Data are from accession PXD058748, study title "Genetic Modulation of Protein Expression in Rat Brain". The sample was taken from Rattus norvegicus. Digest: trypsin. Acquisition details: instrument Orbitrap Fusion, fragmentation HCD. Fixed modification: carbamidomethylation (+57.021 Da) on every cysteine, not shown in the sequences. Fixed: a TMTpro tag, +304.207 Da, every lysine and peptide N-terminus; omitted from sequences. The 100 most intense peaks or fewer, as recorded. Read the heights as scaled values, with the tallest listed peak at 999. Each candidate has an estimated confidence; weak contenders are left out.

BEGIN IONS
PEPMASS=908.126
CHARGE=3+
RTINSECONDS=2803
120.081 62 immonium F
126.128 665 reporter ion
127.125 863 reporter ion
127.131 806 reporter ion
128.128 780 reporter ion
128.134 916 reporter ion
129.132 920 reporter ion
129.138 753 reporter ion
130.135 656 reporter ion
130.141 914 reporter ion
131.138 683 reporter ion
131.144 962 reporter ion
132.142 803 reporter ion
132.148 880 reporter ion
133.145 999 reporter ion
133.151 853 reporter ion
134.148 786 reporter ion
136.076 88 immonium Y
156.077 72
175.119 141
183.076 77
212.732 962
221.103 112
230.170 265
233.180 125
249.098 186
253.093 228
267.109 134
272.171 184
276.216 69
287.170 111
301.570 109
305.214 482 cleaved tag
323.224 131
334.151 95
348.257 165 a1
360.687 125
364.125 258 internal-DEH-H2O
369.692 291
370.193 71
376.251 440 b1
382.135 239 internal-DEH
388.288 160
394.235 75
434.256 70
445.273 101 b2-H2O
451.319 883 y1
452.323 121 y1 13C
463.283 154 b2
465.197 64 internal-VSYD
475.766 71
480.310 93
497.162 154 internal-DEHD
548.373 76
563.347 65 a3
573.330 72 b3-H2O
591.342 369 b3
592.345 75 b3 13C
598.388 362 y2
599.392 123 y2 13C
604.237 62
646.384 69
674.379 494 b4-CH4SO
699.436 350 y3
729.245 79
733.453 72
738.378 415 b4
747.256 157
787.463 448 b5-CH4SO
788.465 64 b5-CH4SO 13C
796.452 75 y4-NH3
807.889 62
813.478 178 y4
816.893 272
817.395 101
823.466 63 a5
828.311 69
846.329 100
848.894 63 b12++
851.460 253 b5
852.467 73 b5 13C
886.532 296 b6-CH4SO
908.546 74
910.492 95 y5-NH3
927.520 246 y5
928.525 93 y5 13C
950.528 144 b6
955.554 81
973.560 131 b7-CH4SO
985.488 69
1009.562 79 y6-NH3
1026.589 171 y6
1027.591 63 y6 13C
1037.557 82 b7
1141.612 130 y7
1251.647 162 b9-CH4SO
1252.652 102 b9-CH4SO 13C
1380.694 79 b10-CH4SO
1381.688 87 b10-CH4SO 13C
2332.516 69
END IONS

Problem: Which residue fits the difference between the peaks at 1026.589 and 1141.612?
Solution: Here the gap is 115.023, a match for aspartate (D) with its residue mass of 115.027.

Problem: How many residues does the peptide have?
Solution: 18 residues.

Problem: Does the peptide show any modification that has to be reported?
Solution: Yes. Reportable: oxidation on M4.

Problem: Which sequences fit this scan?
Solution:
1) ASQM[Oxidation]IVSYDEHDVNNTFK | 99%

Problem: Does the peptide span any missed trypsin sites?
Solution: None were missed.

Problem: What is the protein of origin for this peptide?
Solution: RAP1 GTPase activating protein 2 (Rap1gap2, A0A8I6AMZ1), residues 321 to 338.

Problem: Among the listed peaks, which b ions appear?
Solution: b1, b2, b3, b4, b5, b6, b7 and b12.